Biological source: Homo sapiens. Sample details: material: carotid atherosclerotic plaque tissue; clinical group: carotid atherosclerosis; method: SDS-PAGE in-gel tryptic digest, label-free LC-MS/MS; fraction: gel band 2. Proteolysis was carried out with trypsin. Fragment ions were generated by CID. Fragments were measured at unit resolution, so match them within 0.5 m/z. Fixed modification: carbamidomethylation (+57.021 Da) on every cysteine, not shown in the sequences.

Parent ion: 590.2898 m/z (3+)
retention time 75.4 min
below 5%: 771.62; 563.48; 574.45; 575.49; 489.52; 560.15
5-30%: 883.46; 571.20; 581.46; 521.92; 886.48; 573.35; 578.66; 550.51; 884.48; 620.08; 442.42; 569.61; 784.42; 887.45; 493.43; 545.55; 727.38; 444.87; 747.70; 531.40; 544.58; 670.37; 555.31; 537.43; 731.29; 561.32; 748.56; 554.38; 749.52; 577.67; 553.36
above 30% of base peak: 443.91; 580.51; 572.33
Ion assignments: 886.48 y7; 443.91 y7(2+); 493.43 y8(2+); 521.92 y9(2+); 620.08 y11(2+); 531.40 b4; 727.38 b6; 784.42 b7; 883.46 b8; 442.42 b8(2+); 571.20 y10(2+) or b10(2+); 884.48 b8 iso1; 887.45 y7 iso1
Peptide: ELQCPVGVPCQQTPR (90%)
Error: +4.5 ppm
Cleavages seen: 4 of 14
Protein match: Neurogenic locus notch homolog protein 3 (NOTCH3, Q9UM47)
Organism: Homo sapiens
Residues the ladder does not order: E1-C4, P5-V6, P9-R15